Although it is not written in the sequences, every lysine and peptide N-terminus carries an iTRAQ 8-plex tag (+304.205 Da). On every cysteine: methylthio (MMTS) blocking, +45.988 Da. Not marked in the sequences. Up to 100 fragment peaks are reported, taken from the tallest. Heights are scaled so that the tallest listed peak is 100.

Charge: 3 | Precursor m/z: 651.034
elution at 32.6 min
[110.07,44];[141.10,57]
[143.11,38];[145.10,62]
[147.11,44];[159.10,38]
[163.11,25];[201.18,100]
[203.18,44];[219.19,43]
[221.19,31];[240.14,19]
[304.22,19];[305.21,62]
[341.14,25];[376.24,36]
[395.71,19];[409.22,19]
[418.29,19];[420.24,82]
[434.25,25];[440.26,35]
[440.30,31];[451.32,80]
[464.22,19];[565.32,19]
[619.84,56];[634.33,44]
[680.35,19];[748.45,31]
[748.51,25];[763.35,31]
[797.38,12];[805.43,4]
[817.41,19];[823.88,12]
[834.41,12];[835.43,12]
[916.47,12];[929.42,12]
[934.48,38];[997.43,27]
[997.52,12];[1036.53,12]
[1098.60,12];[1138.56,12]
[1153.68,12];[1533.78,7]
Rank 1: LM(ox)DHVGTEPSIK
How sure: 90%
Modified residues: oxidation on M2 | Molecular formula: C71[13C]14H143N21[15N]2O26S | Monoisotopic mass: 1950.0706 Da | Share of listed intensity explained: 19% | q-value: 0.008 | Protein match: Dolichyl-diphosphooligosaccharide--protein glycosyltransferase subunit 2 (RPN2, P04844) | Protein positions: 218-229 | Stretches of unproven order: M2-D3, G6-I11
Fragment matches: {"110.07": "immonium H", "305.21": "intact tag", "409.22": "b4²⁺", "418.29": "b1", "451.32": "y1", "680.35": "b3", "817.41": "b4", "916.47": "b5", "1533.78": "y11"}

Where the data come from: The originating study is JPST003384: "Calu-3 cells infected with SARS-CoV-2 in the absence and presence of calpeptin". Taxonomy: Homo sapiens. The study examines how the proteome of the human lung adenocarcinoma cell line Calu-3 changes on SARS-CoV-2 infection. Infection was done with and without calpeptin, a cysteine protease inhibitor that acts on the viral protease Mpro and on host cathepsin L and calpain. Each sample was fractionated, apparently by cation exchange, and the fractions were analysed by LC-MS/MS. Recorded for this sample: strain: Calu-3; material: cells. Digest: trypsin. Which instrument? TripleTOF 5600.